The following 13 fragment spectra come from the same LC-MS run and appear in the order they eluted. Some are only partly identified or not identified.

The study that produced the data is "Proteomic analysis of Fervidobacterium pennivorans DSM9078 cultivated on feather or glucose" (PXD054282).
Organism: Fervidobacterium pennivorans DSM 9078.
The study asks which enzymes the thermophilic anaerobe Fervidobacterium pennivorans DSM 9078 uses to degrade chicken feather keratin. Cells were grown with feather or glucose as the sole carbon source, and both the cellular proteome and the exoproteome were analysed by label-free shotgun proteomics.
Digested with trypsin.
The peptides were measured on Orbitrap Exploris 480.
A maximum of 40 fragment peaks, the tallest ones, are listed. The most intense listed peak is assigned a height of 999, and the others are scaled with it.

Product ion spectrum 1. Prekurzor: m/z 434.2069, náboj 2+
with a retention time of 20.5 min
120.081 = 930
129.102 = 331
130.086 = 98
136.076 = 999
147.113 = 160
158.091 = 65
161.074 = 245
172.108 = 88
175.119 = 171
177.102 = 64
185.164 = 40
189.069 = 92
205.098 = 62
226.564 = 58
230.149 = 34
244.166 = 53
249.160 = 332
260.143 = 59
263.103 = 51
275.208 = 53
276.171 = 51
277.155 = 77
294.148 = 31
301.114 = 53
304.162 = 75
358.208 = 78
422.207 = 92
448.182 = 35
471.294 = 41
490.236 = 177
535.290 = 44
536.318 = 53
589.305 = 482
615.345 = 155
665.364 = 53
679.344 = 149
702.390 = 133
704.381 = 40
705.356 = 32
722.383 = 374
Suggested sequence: GMGSIGAM[Oxidation]K (confidence 0.90)
Calculated monoisotopic mass: 866.3990 Da
Intensity explained: 25%
Backbone bonds with an ion: 5 of 8
Protein: Inosine-5'-monophosphate dehydrogenase (guaB, H9UAF1)
Protein's organism: Fervidobacterium pennivorans
Peak labels:
y1-H2O+ 129.10
y1-NH3+ 130.09
y1+ 147.11
a2+ 161.07
b2+ 189.07
y2-CH4SO+ 230.15
y2+ 294.15
y4-CH4SO+ 358.21
y4+ 422.21
y5-CH4SO+ 471.29
y5+ 535.29
y7-CH4SO+ 615.35
y7+ 679.34

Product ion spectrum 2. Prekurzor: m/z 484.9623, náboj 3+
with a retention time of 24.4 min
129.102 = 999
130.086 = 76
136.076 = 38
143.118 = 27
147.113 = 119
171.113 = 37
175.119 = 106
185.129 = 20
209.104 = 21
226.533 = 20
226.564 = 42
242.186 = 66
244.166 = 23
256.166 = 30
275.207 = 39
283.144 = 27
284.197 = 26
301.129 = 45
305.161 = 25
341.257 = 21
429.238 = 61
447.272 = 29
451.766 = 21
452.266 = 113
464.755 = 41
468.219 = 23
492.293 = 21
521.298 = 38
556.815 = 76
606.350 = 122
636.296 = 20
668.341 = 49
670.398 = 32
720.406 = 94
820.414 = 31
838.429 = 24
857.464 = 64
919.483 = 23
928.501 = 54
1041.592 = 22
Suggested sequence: LKVAIAHGMASVKK (confidence 0.99)
Calculated monoisotopic mass: 1451.8646 Da
Intensity explained: 76%
Backbone bonds with an ion: 9 of 13
Protein: Hydrogenase, Fe-only (Ferpe_0292, H9UA90)
Protein's organism: Fervidobacterium pennivorans
Peak labels:
y1-H2O+ 129.10
y1-NH3+ 130.09
y1+ 147.11
b2+ 242.19
int(AIA) 256.17
y2+ 275.21
int(VAI) 284.20
b3+ 341.26
y8++ 429.24
b9-H2O++ 452.27
y9++ 464.76
y10++ 521.30
y11++ 556.82
y12++ 606.35
y13++ 670.40
y7+ 720.41
y8+ 857.46
y9+ 928.50
y10+ 1041.59

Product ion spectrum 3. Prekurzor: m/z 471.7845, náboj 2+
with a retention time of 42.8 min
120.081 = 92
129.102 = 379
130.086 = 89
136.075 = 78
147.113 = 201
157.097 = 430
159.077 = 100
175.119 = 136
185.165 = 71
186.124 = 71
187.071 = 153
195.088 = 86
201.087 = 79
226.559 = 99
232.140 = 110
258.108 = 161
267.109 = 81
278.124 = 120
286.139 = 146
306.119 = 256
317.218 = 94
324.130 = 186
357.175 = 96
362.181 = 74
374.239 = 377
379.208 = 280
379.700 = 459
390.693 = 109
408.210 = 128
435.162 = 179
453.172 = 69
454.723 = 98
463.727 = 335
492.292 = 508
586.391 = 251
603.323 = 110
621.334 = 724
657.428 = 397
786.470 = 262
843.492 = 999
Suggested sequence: VGEAIVGGIK (confidence 0.99)
Calculated monoisotopic mass: 941.5546 Da
Intensity explained: 49%
Backbone bonds with an ion: 7 of 9
Protein: Na+/H+ antiporter (Ferpe_1143, H9UCK1)
Protein's organism: Fervidobacterium pennivorans
Peak labels:
a2+ 129.10
y1-NH3+ 130.09
y1+ 147.11
b2+ 157.10
int(GE-CO) 159.08
int(GE) 187.07
int(EA) 201.09
int(GEA) 258.11
b3+ 286.14
y3+ 317.22
b4+ 357.18
y4+ 374.24
y6+ 586.39
y7+ 657.43
y8+ 786.47
y9+ 843.49

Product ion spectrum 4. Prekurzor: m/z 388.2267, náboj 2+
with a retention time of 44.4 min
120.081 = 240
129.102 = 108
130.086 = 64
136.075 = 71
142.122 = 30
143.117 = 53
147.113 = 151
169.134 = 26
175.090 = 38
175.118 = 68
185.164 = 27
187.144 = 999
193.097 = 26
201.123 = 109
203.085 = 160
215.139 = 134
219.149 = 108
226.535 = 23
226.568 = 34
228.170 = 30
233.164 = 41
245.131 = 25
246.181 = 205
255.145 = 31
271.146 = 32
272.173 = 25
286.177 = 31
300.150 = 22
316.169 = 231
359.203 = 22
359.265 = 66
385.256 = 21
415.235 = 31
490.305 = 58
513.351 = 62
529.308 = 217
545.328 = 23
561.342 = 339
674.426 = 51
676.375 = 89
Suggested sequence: VFGISPR (confidence 0.99)
Calculated monoisotopic mass: 774.4388 Da
Intensity explained: 19%
Backbone bonds with an ion: 5 of 6
Protein: PhoH family protein (Ferpe_1045, H9UCA9)
Protein's organism: Fervidobacterium pennivorans
Peak labels:
immonium F 120.08
y1+ 175.12
a2+ 219.15
y2-NH3+ 255.15
y2+ 272.17
y3+ 359.20
y5+ 529.31
y6+ 676.38
Probable second peptide in the scan: TLAMIVK, 2+, precursor 388.24. Ions: y1+ 147.11, b2+ 215.14, y2+ 246.18, b3+ 286.18, y3+ 359.27, y4+ 490.31, y5+ 561.34, y6+ 674.43

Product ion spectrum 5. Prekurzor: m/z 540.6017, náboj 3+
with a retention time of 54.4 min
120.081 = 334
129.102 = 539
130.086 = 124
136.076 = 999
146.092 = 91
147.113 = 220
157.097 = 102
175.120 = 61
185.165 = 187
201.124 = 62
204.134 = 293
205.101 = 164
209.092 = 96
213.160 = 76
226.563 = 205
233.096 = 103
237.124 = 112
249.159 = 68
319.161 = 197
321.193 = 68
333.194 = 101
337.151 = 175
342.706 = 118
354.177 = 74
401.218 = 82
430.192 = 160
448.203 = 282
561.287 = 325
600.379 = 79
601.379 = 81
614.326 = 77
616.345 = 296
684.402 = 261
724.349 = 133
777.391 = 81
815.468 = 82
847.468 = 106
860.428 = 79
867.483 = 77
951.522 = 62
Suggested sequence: EGFIKGYTYIEDGK (confidence 0.90)
Calculated monoisotopic mass: 1618.7879 Da
Intensity explained: 55%
Backbone bonds with an ion: 6 of 13
Protein: Small ribosomal subunit protein uS8 (rpsH, H9UD83)
Protein's organism: Fervidobacterium pennivorans
Peak labels:
immonium F 120.08
y1-H2O+ 129.10
y1-NH3+ 130.09
immonium Y 136.08
y1+ 147.11
y2+ 204.13
y3+ 319.16
y4-H2O+ 430.19
y4+ 448.20
y5+ 561.29
b6-H2O+ 614.33
y6+ 724.35
b7-H2O+ 777.39

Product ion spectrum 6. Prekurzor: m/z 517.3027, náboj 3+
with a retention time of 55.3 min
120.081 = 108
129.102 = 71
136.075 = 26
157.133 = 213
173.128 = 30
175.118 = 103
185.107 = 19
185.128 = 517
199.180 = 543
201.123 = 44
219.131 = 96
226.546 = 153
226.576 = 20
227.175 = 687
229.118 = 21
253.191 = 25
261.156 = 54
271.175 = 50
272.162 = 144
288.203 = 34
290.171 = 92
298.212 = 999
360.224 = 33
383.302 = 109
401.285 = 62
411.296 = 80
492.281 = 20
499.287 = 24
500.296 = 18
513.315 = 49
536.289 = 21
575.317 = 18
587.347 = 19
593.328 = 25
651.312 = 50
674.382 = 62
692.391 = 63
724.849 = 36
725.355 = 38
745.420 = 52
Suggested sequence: SLKTYVLASNLVNK (confidence 0.90)
Calculated monoisotopic mass: 1548.8875 Da
Intensity explained: 10%
Backbone bonds with an ion: 8 of 13
Protein: 5'-nucleotidase/2',3'-cyclic phosphodiesterase-like hydrolase (Ferpe_1001, H9UC67)
Protein's organism: Fervidobacterium pennivorans
Peak labels:
y1-H2O+ 129.10
immonium Y 136.08
a2+ 173.13
b2+ 201.12
y2+ 261.16
y3+ 360.22
b5-H2O+ 575.32
y5+ 587.35
b5+ 593.33
y6+ 674.38
b6+ 692.39
y7+ 745.42

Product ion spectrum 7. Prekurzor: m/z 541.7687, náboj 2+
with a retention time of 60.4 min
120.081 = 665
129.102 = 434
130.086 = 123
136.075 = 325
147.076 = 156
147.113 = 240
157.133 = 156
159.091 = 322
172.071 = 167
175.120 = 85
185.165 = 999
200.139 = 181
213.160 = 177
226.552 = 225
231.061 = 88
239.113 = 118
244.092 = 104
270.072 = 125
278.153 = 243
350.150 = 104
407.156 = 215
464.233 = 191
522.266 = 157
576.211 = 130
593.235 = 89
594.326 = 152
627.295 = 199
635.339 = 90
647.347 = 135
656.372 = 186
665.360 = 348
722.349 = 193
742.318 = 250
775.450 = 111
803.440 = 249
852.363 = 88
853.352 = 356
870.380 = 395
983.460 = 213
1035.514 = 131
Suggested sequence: VLQDYWMK (confidence 0.99)
Calculated monoisotopic mass: 1081.5267 Da
Intensity explained: 57%
Backbone bonds with an ion: 7 of 7
Protein: Carbohydrate ABC transporter substrate-binding protein, CUT1 family (Ferpe_1016, H9UC82)
Protein's organism: Fervidobacterium pennivorans
Peak labels:
y1-H2O+ 129.10
y1-NH3+ 130.09
immonium Y 136.08
y1+ 147.11
immonium W 159.09
a2+ 185.17
b2+ 213.16
int(QD) 244.09
y2+ 278.15
int(YW) 350.15
int(QDY) 407.16
y3+ 464.23
int(QDYW) 593.24
y4+ 627.30
y5+ 742.32
y6-H2O+ 852.36
y6-NH3+ 853.35
y6+ 870.38
y7+ 983.46

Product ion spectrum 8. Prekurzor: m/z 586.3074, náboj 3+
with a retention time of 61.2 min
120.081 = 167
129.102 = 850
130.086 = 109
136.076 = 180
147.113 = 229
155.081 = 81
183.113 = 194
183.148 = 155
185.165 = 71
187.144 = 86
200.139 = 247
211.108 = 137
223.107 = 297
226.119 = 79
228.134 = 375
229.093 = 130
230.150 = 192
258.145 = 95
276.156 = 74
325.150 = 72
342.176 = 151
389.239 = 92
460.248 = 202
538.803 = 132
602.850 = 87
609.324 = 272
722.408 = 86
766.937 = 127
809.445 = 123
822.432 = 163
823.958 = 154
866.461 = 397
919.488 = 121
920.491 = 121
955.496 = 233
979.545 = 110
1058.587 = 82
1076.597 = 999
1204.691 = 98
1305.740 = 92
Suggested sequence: LPSNLKEALNEAENSK (confidence 0.60); LVPRHGMEVYKDGQK (confidence 0.05)
Peak labels (first sequence):
y1-H2O+ 129.10
y1-NH3+ 130.09
y1+ 147.11
a2+ 183.15

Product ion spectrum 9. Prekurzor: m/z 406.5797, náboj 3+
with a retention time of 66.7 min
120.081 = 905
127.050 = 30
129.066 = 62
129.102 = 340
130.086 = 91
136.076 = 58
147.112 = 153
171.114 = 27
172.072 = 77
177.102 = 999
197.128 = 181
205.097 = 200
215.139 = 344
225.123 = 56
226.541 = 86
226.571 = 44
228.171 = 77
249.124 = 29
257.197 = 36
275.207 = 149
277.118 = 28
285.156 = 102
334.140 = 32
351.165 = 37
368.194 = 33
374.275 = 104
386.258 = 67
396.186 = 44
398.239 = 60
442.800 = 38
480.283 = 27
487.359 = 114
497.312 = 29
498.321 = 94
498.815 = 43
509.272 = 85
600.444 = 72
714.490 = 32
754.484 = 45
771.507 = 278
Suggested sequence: GFEIGNLLVKK (confidence 0.99)
Calculated monoisotopic mass: 1216.7180 Da
Intensity explained: 78%
Backbone bonds with an ion: 9 of 10
Protein: Thioredoxin reductase (Ferpe_0870, H9UBU1)
Protein's organism: Fervidobacterium pennivorans
Peak labels:
immonium F 120.08
y1-H2O+ 129.10
y1-NH3+ 130.09
y1+ 147.11
int(IG) 171.11
int(GN) 172.07
a2+ 177.10
b2+ 205.10
int(VK) 228.17
int(FE-CO) 249.12
y2-H2O+ 257.20
y2+ 275.21
int(FE) 277.12
int(IGN) 285.16
b3+ 334.14
y3+ 374.28
y7++ 386.26
int(IGNL) 398.24
y8++ 442.80
y4+ 487.36
y9-H2O++ 498.32
y5+ 600.44
y6+ 714.49
y7-NH3+ 754.48
y7+ 771.51

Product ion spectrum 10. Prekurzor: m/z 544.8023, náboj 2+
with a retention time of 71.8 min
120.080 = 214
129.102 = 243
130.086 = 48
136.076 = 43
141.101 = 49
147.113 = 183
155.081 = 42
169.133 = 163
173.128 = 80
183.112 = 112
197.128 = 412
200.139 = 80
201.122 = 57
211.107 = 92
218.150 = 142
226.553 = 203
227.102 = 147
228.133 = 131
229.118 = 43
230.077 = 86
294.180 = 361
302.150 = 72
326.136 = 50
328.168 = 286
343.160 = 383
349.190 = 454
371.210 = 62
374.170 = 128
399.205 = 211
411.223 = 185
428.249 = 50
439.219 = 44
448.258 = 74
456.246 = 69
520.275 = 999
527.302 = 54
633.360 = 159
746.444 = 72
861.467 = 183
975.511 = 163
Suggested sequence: INDLIPEFK (confidence 0.99)
Calculated monoisotopic mass: 1087.5914 Da
Intensity explained: 60%
Backbone bonds with an ion: 7 of 8
Protein: Phosphate ABC transporter ATP-binding protein, PhoT family (Ferpe_1797, H9UEA7)
Protein's organism: Fervidobacterium pennivorans
Peak labels:
immonium F 120.08
y1-H2O+ 129.10
y1-NH3+ 130.09
y1+ 147.11
a2+ 200.14
int(DL-CO) 201.12
b2-NH3+ 211.11
int(PE) 227.10
b2+ 228.13
int(DL) 229.12
int(ND) 230.08
y2+ 294.18
b3-NH3+ 326.14
b3+ 343.16
int(PEF) 374.17
a4+ 428.25
b4-NH3+ 439.22
b4+ 456.25
y4+ 520.28
y5+ 633.36
y6+ 746.44
y7+ 861.47
y8+ 975.51

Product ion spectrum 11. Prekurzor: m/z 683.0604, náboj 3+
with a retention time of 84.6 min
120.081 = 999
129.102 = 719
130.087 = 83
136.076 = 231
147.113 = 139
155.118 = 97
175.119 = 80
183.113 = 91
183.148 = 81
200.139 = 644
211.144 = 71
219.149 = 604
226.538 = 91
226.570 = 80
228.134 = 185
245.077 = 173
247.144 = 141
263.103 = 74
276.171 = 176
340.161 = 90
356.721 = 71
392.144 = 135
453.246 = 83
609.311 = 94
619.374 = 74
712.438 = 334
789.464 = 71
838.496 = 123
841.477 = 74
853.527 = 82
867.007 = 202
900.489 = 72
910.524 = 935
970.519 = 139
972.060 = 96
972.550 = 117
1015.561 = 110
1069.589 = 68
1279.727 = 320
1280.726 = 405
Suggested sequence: NISGPILDRIDIQIQVPR (confidence 0.90)
Calculated monoisotopic mass: 2046.1586 Da
Intensity explained: 28%
Backbone bonds with an ion: 6 of 17
Protein: Mg chelatase-related protein (Ferpe_0865, H9UBT6)
Protein's organism: Fervidobacterium pennivorans
Peak labels:
y1+ 175.12
a2+ 200.14
b2+ 228.13
y10++ 619.37
y14++ 838.50
y7+ 853.53
y15++ 867.01
y16++ 910.52
Probable second peptide in the scan: VFDEFKPLVEEPQNLIK, 3+, precursor 682.37. Ions: y1+ 147.11, b2+ 247.14, y6+ 712.44, y7+ 841.48, y8+ 970.52, y9+ 1069.59, y11+ 1279.73

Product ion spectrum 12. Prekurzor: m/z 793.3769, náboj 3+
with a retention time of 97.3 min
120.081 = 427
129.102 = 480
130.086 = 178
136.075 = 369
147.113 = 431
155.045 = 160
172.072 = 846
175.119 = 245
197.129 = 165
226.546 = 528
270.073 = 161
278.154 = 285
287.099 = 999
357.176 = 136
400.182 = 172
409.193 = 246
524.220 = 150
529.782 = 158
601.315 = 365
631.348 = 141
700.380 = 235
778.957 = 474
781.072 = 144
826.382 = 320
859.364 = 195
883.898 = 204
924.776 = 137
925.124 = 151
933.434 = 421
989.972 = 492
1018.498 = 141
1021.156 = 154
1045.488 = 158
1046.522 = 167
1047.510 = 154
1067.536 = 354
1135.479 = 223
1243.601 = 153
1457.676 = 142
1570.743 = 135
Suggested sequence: NGDILVDNRFVFETYADMMK (confidence 0.99)
Calculated monoisotopic mass: 2377.1083 Da
Intensity explained: 62%
Backbone bonds with an ion: 12 of 19
Protein: EF-hand domain-containing protein (Ferpe_1780, H9UE90)
Protein's organism: Fervidobacterium pennivorans
Peak labels:
immonium F 120.08
y1-H2O+ 129.10
y1-NH3+ 130.09
immonium Y 136.08
y1+ 147.11
b2-NH3+ 155.05
b2+ 172.07
b3-NH3+ 270.07
y2+ 278.15
b3+ 287.10
b4+ 400.18
y3+ 409.19
y4+ 524.22
y13++ 826.38
y7+ 859.36
y14++ 883.90
y15++ 933.43
y16++ 989.97
y17++ 1046.52
y9+ 1135.48

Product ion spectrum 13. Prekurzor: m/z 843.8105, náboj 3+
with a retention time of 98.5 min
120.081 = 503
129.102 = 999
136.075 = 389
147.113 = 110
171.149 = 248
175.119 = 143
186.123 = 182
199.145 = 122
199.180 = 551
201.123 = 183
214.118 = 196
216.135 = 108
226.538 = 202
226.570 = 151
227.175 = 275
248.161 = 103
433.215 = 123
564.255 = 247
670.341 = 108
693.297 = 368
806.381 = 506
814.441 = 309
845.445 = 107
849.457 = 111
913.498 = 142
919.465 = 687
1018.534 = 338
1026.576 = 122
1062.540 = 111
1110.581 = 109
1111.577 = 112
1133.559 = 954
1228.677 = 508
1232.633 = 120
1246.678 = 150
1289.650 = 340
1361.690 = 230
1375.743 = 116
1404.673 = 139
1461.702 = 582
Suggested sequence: VVSKDGLVDIKFPSDVIENILTK (confidence 0.90)
Calculated monoisotopic mass: 2528.4102 Da
Intensity explained: 27%
Backbone bonds with an ion: 7 of 22
Protein: Methyl-accepting chemotaxis protein (Ferpe_0367, H9UAG4)
Protein's organism: Fervidobacterium pennivorans
Peak labels:
immonium F 120.08
y1-H2O+ 129.10
y1+ 147.11
a2+ 171.15
b2+ 199.15
y2+ 248.16
b9+ 913.50
b10+ 1026.58
y11+ 1228.68
y12+ 1375.74
Probable second peptide in the scan: LLGDGVDVLLEMSGNR, 2+, precursor 844.44. Ions: y1+ 175.12, b2+ 227.18, y4+ 433.22, y5+ 564.26, b7+ 670.34, y6+ 693.30, y7+ 806.38, y8+ 919.47, y9+ 1018.53, y10+ 1133.56, y11+ 1232.63, y12+ 1289.65, y13+ 1404.67, y14+ 1461.70